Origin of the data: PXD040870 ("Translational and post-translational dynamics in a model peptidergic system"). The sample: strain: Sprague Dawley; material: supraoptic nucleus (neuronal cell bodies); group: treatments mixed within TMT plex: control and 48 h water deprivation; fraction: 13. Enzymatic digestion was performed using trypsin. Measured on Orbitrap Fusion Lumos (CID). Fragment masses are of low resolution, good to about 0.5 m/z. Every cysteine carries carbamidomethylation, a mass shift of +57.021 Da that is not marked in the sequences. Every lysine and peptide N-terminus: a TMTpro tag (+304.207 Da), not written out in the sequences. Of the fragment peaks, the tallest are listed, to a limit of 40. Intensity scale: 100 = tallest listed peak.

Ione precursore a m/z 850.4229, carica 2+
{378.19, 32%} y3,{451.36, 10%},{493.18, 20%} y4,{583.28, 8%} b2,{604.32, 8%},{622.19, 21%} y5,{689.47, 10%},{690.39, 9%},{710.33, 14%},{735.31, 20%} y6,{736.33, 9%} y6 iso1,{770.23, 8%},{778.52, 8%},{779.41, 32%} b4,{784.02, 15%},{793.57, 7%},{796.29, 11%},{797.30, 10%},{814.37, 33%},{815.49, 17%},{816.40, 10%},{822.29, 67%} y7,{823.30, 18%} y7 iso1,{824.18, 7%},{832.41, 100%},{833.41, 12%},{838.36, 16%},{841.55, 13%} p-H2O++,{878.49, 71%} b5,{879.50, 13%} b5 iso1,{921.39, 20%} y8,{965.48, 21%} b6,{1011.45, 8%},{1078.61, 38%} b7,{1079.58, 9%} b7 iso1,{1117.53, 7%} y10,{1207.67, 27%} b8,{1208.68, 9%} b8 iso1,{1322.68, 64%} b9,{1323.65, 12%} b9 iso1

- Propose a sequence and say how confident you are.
  DYPVVSIEDPFD
Probability: 99%

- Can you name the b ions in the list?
  b2, b4, b5, b6, b7, b8 and b9.

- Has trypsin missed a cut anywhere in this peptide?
  No, none.